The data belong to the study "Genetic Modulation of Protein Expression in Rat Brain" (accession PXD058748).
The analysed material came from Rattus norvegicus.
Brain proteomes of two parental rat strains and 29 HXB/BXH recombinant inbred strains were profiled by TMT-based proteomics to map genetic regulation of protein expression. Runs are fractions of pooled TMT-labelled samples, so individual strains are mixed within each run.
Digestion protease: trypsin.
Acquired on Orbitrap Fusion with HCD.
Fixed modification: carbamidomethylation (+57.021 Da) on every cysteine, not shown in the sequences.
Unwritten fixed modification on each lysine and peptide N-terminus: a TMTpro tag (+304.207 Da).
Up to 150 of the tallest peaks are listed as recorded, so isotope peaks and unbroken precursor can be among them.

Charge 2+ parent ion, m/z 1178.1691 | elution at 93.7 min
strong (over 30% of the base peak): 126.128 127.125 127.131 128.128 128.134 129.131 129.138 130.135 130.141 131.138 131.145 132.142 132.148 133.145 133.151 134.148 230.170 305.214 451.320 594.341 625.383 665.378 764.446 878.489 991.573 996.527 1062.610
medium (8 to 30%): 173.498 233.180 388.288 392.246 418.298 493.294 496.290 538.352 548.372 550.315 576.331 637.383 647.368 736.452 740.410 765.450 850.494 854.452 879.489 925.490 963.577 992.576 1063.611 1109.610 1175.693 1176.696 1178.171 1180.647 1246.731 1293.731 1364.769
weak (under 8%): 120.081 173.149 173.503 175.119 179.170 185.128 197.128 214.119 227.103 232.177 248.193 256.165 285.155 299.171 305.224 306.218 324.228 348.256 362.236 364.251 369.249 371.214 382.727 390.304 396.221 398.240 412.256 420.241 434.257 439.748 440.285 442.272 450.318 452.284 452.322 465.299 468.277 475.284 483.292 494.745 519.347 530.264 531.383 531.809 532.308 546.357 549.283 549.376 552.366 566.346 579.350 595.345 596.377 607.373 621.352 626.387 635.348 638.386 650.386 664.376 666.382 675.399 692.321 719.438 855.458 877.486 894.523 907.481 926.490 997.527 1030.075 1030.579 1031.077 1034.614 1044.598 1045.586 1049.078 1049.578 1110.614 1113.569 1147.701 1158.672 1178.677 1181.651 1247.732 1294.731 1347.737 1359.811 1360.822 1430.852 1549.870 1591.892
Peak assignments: y_1 451.320, y_2 538.352, y_3 625.383, y_4 740.410, y_5 854.452, y_6 925.490, y_7 996.527, y_8 1109.610, y_9 1180.647, y_10 1293.731, y_10^2+ 647.368, y_11 1364.769, y_13 1591.892, b_1 392.246, b_2 493.294, b_3 594.341, b_4 665.378, b_5 764.446, b_6 878.489, b_7 991.573, b_8 1062.610, b_9 1175.693, b_10 1246.731, b_11 1359.811, b_12 1430.852, y_3-H2O 607.373, y_6-H2O 907.481, y_11-NH3 1347.737, b_2-H2O 475.284, b_3-H2O 576.331, b_8-H2O 1044.598, b_8-NH3 1045.586, b_9-NH3 1158.672, a_1 364.251, a_2 465.299, a_3 566.346, a_4 637.383, a_5 736.452, a_6 850.494, a_7 963.577, a_8 1034.614, a_9 1147.701, parent^2+ 1178.171, int LA 185.128, int VN 214.119, int ALA 256.165, int AVN 285.155, int NLA 299.171, int LALA 369.249, int AVNL 398.240, int NLAL 412.256, intact tag 305.214, tag reporter 126.128, tag reporter 127.125, tag reporter 127.131, tag reporter 128.128, tag reporter 128.134, tag reporter 129.131, tag reporter 129.138, tag reporter 130.135, tag reporter 130.141, tag reporter 131.138, tag reporter 131.145, tag reporter 132.142, tag reporter 132.148, tag reporter 133.145, tag reporter 133.151, tag reporter 134.148, intact tag 13C 306.218, y_1 13C 452.322, b_3 13C 595.345, y_3 13C 626.387, a_4 13C 638.386, b_4 13C 666.382, b_5 13C 765.450, y_5 13C 855.458, b_6 13C 879.489, y_6 13C 926.490, b_7 13C 992.576, y_7 13C 997.527, b_8 13C 1063.611, y_8 13C 1110.614, b_9 13C 1176.696, parent^2+ 13C 1178.677, y_9 13C 1181.651, b_10 13C 1247.732, y_10 13C 1294.731, b_11 13C 1360.822
Matches:
1) STTAVNLALALAANDSSK | 99%
Modifications: only the fixed ones
Molecular formula: C89[13C]14H177N23[15N]4O34
Error: -2.8 ppm
Intensity explained: 89%
Observed mass: 2354.324 Da
Stretches of unproven order: none